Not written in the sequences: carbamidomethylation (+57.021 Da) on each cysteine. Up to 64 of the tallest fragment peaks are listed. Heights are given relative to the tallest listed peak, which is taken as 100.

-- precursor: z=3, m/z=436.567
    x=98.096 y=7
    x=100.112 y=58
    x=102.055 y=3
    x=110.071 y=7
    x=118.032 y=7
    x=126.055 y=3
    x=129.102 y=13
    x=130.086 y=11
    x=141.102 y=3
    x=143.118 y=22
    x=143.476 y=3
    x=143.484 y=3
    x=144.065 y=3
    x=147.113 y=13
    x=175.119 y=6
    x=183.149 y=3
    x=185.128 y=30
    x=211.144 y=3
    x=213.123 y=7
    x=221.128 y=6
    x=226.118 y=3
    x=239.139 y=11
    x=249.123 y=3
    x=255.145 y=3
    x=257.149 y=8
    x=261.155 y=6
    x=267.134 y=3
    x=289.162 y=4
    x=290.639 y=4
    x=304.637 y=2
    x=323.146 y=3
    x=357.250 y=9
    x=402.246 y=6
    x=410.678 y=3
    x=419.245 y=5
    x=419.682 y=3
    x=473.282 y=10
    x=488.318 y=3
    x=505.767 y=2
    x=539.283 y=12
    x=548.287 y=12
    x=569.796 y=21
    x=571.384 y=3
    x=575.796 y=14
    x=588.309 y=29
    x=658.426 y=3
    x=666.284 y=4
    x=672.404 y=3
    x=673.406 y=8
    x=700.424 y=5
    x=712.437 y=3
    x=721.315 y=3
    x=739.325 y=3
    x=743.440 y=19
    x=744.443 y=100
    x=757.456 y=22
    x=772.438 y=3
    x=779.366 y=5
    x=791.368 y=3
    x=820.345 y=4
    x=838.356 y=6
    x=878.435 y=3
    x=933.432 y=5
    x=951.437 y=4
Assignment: [Delta:H(2)C(2)]-SVEEHETLPLK
Estimated probability: 75%
Not ruled out: anything else (confidence 25%)
Measured neutral mass: 1306.679 Da
Fragment annotation:
* 147.11 = y1
* 357.25 = y3
* 571.38 = y5
* 700.42 = y6
* 419.25 = y7(2+)
* 548.29 = y9(2+)
* 213.12 = b2
* 304.64 = b5(2+)
* 838.36 = b7
* 419.68 = b7(2+)
* 951.44 = b8
* 129.10 = y1-H2O
* 130.09 = y1-NH3
* 539.28 = y9-H2O(2+)
* 820.35 = b7-H2O
* 410.68 = b7-H2O(2+)
* 933.43 = b8-H2O
* 185.13 = a2
* 102.06 = imm(E)
* 110.07 = imm(H)

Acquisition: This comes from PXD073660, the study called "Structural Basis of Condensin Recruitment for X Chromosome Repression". Species: Caenorhabditis elegans. Sample details: treatment: BS3 cross-linking; dose: 0.5 mM BS3; extract: in-gel trypsin digest of cross-linked bands. Enzyme used for proteolysis: trypsin. Measurements were performed with Orbitrap Ascend as the instrument.